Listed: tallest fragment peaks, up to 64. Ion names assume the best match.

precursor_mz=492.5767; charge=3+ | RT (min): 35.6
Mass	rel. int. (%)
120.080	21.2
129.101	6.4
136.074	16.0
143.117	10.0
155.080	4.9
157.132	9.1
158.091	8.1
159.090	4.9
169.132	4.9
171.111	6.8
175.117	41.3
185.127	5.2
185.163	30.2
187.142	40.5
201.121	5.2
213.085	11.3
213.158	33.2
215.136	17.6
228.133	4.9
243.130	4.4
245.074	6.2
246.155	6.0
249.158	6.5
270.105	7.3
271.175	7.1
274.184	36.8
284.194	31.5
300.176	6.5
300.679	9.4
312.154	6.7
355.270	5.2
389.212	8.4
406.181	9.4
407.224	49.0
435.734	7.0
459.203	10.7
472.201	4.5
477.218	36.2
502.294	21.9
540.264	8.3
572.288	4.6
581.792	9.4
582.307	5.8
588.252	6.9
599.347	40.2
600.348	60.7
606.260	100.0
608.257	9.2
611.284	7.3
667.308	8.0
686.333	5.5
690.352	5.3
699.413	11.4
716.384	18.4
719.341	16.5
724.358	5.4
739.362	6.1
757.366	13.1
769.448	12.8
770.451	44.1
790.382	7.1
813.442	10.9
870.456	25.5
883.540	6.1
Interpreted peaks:
y1-NH3 158.09
y1 175.12
a2 187.14
b2 215.14
y2 246.16
y3 406.18
b4 459.20
int EDLN 472.20
y4 477.22
b5 572.29
y5-H2O 588.25
y5 606.26
b6 686.33
y6 719.34
b7-H2O 739.36
b7 757.37
y7 790.38
b8 870.46
First choice: TIEDLNAIEAC[Carbamidomethyl]AR, probability 99%
Calculated mass: 1474.7086 Da; Precursor mass error: -0.2 ppm; Backbone bonds with an ion: 10 of 12; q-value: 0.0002

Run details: The peptides come from proteins digested with trypsin. Fragment spectra were generated by HCD and measured on Orbitrap Exploris 480.